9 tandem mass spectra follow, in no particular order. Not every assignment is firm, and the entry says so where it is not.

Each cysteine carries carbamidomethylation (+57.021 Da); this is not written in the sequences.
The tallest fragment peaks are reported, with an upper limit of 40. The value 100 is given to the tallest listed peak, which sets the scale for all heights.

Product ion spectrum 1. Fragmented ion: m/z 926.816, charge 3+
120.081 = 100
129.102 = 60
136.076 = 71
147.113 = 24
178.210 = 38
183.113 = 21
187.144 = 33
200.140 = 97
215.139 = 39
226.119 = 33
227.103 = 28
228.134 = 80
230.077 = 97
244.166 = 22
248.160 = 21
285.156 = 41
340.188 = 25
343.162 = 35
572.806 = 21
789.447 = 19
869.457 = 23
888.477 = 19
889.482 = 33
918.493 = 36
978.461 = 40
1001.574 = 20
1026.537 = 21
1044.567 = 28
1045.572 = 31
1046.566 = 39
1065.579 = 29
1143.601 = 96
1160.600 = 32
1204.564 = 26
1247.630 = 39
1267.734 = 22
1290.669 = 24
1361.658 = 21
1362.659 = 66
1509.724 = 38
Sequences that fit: unknown

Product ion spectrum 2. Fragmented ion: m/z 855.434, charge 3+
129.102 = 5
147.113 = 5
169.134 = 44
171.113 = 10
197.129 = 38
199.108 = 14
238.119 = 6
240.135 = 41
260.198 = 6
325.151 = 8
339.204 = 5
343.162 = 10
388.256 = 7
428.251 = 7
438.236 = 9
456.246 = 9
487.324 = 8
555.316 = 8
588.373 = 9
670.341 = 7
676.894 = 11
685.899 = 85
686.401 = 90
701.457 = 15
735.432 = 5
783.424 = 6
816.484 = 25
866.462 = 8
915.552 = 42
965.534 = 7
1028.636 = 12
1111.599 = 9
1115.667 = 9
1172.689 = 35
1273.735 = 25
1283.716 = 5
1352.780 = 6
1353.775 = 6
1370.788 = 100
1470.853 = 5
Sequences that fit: {"[Acetyl]-LN[Deamidated]GT[Phospho]SM[Oxidation]RVPVPTGSIVDLTVQLK": 0.45, "[Acetyl]-LN[Deamidated]GTS[Phospho]M[Oxidation]RVPVPTGSIVDLTVQLK": 0.40}
Fragment annotation for the first candidate: 129.102 y1-H2O; 147.113 y1; 169.134 VP-CO internal; 171.113 PT-CO internal; 197.129 VP internal; 199.108 PT internal; 260.198 y2; 343.162 PTGS internal; 388.256 y3; 456.246 PTGSI internal; 487.324 y4; 555.316 PTGSIV internal; 588.373 y5; 676.894 y13-H2O++; 685.899 y13++; 686.401 y13++ 13C; 701.457 y6; 735.432 y14++; 816.484 y7; 915.552 y8; 1028.636 y9; 1115.667 y10; 1172.689 y11; 1273.735 y12; 1352.780 y13-H2O; 1353.775 y13-NH3; 1370.788 y13

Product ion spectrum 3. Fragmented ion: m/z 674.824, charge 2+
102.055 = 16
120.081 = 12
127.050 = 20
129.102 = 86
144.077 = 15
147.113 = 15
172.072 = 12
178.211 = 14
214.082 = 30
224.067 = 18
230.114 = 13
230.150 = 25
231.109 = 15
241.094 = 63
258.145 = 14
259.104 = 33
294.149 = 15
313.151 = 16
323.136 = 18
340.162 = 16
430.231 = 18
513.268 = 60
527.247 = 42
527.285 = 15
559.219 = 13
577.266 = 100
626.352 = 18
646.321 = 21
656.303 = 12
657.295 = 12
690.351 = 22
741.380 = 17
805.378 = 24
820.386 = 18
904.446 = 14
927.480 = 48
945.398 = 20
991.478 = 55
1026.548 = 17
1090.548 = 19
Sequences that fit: no reliable match

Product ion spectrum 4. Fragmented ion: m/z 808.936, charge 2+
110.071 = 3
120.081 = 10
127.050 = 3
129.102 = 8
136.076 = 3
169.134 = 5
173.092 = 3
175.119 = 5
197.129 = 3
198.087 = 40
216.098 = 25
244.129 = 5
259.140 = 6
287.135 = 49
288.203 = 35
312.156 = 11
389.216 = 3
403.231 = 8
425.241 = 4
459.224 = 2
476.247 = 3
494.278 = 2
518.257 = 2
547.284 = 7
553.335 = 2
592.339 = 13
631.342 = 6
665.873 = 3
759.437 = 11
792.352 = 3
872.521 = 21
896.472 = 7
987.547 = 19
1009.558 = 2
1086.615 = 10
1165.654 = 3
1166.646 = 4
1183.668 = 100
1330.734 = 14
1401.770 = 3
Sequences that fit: {"[Acetyl]-TAAFPVDIKIDDLR at M+1": 0.99}
Mods: acetylation on the N-terminus
Theoretical neutral mass: 1614.8617 Da
Fragment annotation: 120.081 imm F; 169.134 PV-CO internal; 175.119 y1; 197.129 PV internal; 288.203 y2; 312.156 PVD internal; 403.231 y3; 425.241 PVDI internal; 459.224 FPVD internal; 494.278 y8++; 518.257 y4; 553.335 PVDIK internal; 592.339 y10++; 631.342 y5; 665.873 y11++; 759.437 y6; 872.521 y7; 987.547 y8; 1086.615 y9; 1165.654 y10-H2O; 1166.646 y10-NH3; 1183.668 y10; 1330.734 y11; 1401.770 y12

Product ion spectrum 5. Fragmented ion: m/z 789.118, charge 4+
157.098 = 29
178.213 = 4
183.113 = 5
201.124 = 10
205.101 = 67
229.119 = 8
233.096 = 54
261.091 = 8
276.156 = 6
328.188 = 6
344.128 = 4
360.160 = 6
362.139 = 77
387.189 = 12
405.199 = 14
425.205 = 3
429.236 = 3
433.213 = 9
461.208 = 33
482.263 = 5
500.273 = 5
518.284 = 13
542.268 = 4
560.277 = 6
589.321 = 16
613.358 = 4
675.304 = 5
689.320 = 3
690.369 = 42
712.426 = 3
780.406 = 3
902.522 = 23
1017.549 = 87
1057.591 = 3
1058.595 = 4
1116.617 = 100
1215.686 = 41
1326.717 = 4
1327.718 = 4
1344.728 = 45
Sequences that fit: no peptide assigned

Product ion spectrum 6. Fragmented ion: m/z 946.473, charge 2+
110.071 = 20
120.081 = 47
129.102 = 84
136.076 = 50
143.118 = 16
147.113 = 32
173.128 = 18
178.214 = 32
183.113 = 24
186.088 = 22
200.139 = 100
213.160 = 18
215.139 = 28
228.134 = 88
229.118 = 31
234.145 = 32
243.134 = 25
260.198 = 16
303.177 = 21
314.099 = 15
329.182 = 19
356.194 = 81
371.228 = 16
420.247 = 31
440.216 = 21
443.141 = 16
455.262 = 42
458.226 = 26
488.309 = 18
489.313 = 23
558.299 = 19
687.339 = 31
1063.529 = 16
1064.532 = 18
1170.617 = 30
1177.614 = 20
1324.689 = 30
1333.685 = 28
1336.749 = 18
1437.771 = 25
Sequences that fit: none found

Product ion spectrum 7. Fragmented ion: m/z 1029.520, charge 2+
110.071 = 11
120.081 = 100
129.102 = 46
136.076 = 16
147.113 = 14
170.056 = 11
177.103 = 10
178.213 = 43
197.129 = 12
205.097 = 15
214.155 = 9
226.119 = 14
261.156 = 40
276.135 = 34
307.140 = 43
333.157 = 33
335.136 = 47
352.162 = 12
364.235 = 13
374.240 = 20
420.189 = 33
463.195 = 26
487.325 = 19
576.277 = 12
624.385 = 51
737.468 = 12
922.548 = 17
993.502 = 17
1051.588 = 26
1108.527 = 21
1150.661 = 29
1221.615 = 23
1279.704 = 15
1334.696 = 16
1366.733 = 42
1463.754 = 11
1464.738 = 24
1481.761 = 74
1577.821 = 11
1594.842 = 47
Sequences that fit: {"[Acetyl]-SGFQ[Deamidated]IDSEVENALHLINK at M+1": 0.70, "[Acetyl]-SGFQIDSEVENALHLINK at M+2": 0.20}
Fragment annotation for the first candidate: 110.071 imm H; 120.081 imm F; 129.102 y1-H2O; 147.113 y1; 177.103 GF-CO internal; 205.097 GF internal; 261.156 y2; 364.235 LHL internal; 374.240 y3; 487.325 y4; 624.385 y5; 737.468 y6; 922.548 y8; 1051.588 y9; 1150.661 y10; 1279.704 y11; 1366.733 y12; 1463.754 y13-H2O; 1464.738 y13-NH3; 1481.761 y13; 1577.821 y14-NH3; 1594.842 y14

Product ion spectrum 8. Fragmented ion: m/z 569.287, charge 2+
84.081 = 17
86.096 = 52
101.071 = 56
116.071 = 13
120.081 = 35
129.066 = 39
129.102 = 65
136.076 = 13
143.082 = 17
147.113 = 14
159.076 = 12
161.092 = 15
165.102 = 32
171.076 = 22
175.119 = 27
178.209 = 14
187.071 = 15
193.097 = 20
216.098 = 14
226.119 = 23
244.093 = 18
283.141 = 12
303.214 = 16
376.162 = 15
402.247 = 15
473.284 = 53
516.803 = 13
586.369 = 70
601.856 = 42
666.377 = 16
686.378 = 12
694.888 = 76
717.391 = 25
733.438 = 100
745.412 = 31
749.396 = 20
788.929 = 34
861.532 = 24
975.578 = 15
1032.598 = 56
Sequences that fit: unassigned

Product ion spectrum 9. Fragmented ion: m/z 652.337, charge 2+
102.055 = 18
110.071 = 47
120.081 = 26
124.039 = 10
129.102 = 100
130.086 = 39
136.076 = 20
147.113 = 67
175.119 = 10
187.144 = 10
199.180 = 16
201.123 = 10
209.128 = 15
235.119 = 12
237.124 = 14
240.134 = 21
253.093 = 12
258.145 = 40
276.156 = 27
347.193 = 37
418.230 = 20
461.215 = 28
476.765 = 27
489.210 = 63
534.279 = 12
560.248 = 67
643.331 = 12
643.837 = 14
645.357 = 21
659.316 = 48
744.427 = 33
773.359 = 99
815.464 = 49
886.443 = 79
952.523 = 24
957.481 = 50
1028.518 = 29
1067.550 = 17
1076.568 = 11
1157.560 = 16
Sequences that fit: not identified

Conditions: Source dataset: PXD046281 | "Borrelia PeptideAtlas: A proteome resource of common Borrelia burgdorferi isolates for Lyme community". The sample originates from Borreliella burgdorferi. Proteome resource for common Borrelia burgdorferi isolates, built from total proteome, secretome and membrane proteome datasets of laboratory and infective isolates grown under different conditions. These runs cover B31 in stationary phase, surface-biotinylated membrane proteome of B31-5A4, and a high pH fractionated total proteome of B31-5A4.